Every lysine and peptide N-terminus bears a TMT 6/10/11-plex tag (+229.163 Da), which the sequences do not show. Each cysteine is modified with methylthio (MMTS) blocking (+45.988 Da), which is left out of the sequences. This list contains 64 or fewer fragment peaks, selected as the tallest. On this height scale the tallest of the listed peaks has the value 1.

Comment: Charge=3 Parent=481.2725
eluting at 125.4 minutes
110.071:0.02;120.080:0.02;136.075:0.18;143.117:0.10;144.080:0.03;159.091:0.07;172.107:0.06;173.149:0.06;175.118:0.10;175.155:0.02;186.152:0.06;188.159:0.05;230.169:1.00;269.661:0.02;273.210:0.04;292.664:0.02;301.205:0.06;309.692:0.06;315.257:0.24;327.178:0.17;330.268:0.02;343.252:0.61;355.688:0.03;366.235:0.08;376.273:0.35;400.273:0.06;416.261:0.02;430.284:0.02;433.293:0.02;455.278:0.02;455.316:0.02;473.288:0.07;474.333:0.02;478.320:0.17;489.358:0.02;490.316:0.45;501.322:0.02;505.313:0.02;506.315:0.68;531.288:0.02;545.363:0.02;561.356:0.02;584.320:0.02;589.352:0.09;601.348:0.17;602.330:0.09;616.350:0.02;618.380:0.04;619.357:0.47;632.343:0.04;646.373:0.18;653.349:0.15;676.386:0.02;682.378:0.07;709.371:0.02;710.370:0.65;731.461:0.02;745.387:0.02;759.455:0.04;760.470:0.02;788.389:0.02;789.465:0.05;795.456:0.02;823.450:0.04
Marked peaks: 136.075 [immonium Y] | 230.169 [tag ion] | 315.257 [a1] | 343.252 [b1] | 376.273 [y1] | 473.288 [y2-NH3] | 478.320 [a2] | 490.316 [y2] | 506.315 [b2] | 589.352 [b3-CH4SO] | 601.348 [y3-H2O] | 602.330 [y3-NH3] | 619.357 [y3] | 646.373 [b4-CH4SO] | 653.349 [b3] | 682.378 [a4] | 710.370 [b4] | 759.455 [b5-CH4SO] | 789.465 [y5] | 795.456 [a5] | 823.450 [b5]
Call: LYM(+15.99)GLENK 0.99
Elemental formula: C59[13C]8H110N12[15N]2O18S | Monoisotopic mass: 1440.8052 Da | Explained intensity: 78% | Bonds covered: 7 of 7 | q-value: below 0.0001 | Measured neutral mass: 1440.796 Da | Residues the ladder does not order: none

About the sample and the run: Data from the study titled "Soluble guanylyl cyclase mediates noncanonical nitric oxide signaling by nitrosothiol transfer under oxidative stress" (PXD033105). The study's record names Mus musculus and Rattus norvegicus. Enzyme: trypsin. The mass spectrometer used for acquisition was Q Exactive HF.